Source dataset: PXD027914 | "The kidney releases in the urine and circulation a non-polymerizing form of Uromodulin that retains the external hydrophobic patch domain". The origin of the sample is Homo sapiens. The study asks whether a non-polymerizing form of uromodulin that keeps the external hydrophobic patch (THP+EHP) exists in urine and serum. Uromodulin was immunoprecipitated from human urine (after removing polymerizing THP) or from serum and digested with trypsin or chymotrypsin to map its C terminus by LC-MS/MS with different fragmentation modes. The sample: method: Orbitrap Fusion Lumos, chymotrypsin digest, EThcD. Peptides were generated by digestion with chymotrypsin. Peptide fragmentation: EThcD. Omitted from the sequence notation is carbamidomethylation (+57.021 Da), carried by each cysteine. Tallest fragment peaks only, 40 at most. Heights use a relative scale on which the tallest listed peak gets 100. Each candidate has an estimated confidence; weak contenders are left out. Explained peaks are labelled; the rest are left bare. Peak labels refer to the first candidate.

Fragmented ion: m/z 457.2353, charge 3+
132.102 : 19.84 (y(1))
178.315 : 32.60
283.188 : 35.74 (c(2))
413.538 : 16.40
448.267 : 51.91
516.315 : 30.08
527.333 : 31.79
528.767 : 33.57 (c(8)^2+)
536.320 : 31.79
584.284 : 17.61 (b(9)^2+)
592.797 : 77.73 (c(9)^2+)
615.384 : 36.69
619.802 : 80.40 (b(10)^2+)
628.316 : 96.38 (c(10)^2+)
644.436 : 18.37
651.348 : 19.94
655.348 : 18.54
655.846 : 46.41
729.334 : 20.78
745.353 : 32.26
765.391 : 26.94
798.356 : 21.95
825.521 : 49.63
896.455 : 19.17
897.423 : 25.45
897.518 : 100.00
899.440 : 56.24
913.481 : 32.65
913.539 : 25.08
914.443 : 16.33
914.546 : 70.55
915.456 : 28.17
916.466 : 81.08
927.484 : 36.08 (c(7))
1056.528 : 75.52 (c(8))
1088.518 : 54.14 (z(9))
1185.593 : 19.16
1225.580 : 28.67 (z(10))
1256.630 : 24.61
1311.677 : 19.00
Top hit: KHRLEDMEQAL - secure, 99%
Chemical formula: C57H96N18O19S; Calculated monoisotopic mass: 1368.6820 Da; Intensity explained: 36%; Cleavages seen: 6 of 10; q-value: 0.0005; From protein: Plasma protease C1 inhibitor (SERPING1, P05155); Protein positions: 364-374; Organism: Homo sapiens; Precursor neutral mass: 1368.684 Da